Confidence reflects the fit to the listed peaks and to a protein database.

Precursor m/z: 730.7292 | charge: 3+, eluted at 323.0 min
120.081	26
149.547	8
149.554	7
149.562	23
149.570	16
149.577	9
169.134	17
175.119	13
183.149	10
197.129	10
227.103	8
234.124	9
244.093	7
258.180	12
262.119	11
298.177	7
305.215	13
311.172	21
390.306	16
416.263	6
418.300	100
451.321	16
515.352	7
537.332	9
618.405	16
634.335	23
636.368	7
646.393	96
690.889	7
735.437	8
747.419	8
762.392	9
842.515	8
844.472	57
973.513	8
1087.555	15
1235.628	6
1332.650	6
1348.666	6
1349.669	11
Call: [TMTpro]-IPMPVNFNEPLSMLQR
P(correct): 99%
Mods: a TMTpro tag on the N-terminus
Molecular formula: C92[13C]7H161N23[15N]2O26S2
Calculated monoisotopic mass: 2189.1662 Da
Precursor mass error: -0.2 ppm
Order taken from the database: P4-V5, N6-F7, S12-M13, L14-Q15
Labelled peaks:
120.081	26 [F immonium]
149.547	8 [?]
149.554	7 [?]
149.562	23 [?]
149.570	16 [?]
149.577	9 [?]
169.134	17 [int PV-CO]
175.119	13 [y1]
183.149	10 [?]
197.129	10 [int PV]
227.103	8 [int EP]
234.124	9 [int NF-CO]
244.093	7 [int NE]
258.180	12 [?]
262.119	11 [int NF]
298.177	7 [int PLS]
305.215	13 [cleaved tag]
311.172	21 [int PVN]
390.306	16 [a1]
416.263	6 [y3]
418.300	100 [b1]
451.321	16 [?]
515.352	7 [b2]
537.332	9 [?]
618.405	16 [?]
634.335	23 [y5]
636.368	7 [?]
646.393	96 [b3]
690.889	7 [?]
735.437	8 [?]
747.419	8 [y6]
762.392	9 [?]
842.515	8 [b5]
844.472	57 [y7]
973.513	8 [y8]
1087.555	15 [y9]
1235.628	6 [?]
1332.650	6 [?]
1348.666	6 [y11]
1349.669	11 [?]

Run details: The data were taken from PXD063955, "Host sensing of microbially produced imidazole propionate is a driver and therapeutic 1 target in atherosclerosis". Origin (species): Mus musculus. The study tests whether the microbial metabolite imidazole propionate (ImP) drives atherosclerosis through the imidazoline-1 receptor in myeloid cells. Mouse bone marrow-derived macrophages and embryonic fibroblasts were treated in vitro with or without ImP (10 µM), with or without the receptor antagonist AGN192403, for 3 h, then analysed by proteomics and phosphoproteomics. Protein digestion was performed with trypsin. The spectra come from Orbitrap Fusion, and fragmentation was by HCD.